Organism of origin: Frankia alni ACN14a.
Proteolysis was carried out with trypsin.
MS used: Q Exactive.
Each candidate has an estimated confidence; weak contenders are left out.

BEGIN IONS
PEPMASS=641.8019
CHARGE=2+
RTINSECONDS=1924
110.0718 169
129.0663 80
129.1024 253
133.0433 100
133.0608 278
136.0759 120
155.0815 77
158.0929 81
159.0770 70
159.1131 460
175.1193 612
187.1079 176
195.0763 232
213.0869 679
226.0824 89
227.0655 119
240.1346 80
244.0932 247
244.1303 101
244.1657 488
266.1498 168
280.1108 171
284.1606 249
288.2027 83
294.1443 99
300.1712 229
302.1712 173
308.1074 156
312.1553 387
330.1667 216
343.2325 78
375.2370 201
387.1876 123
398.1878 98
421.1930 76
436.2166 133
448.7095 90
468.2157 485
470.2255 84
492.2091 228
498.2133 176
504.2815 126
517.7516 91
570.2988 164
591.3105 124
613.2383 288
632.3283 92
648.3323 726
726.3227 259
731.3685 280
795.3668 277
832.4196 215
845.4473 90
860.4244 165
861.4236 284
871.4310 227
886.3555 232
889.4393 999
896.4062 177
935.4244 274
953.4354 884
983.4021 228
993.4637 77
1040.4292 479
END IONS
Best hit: [+42.0106]-TSVGTM[+15.9949]GSESLR
Est. probability: 99%
Other possibilities: none close
Modified residues: acetylation on the N-terminus and oxidation on M6 | Monoisotopic mass: 1281.5871 Da | Precursor mass error: +1.7 ppm | Bond coverage: 9 of 11 | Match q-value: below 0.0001 | Neutral mass: 1281.589 Da | Order taken from the database: T1-V3
Marked peaks:
ion	m/z
y1-NH3	158.0929
int(GT)	159.0770
int(SV-CO)	159.1131
y1	175.1193
int(SV)	187.1079
b2-H2O	213.0869
int(SVG)	244.1303
y2	288.2027
a3	302.1712
b3-H2O	312.1553
b3	330.1667
y3	375.2370
b4	387.1876
y7^2	398.1878
y8^2	448.7095
y9-H2O^2	468.2157
b5-H2O	470.2255
y4	504.2815
y10-H2O^2	517.7516
y5	591.3105
y6	648.3323
y7-CH4SO	731.3685
y7	795.3668
y8-CH4SO	832.4196
y9-CH4SO	889.4393
y9-H2O	935.4244
y9	953.4354
Probably mixed in: DQGPC[+57.0215]LDC[+57.0215]YR (2+, m/z 642.26): b2 244.0932, y3 498.2133, y4 613.2383, y5 726.3227, y6 886.3555, y7 983.4021, y8 1040.4292